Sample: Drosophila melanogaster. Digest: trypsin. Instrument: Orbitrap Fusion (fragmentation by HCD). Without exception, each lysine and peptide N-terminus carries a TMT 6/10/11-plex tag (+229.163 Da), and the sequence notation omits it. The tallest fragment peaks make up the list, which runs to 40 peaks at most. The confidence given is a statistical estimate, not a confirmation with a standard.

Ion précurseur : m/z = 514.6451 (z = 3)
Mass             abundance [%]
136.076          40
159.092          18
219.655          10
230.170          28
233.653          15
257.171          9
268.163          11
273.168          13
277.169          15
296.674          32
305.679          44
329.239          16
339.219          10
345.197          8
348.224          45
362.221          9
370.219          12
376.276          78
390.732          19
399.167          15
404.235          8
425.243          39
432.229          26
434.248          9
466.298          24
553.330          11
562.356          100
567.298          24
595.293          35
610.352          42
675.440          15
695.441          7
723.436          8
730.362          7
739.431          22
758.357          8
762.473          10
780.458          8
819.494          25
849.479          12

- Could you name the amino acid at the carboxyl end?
  Lysine (K)

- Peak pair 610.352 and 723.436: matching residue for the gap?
  With a residue mass of 113.084, leucine or isoleucine (L/I) matches the gap of 113.084.

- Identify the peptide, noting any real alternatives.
  - VHSGIGSLWK [99%]

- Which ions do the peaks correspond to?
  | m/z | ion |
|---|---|
| 562.356 | y_2 |
| 376.276 | y_1 |
| 305.679 | b_4^2 |
| 610.352 | b_4 |
| 425.243 | b_7-18^2 |
| 296.674 | b_4-18^2 |
| 230.170 | cleaved tag |
| 819.494 | y_5 |
| 466.298 | b_2 |
| 390.732 | b_6^2 |
| 159.092 | immonium W |
| 329.239 | b_1 |
| 277.169 | b_3^2 |
| 233.653 | b_2^2 |
| 675.440 | y_3 |
| 273.168 | y_2-17^2 |
| 849.479 | b_7-18 |
| 268.163 | b_3-18^2 |
| 553.330 | b_3 |
| 762.473 | y_4 |
| 362.221 | b_5^2 |
| 434.248 | b_7^2 |
| 723.436 | b_5 |
| 780.458 | b_6 |
| 695.441 | a_5 |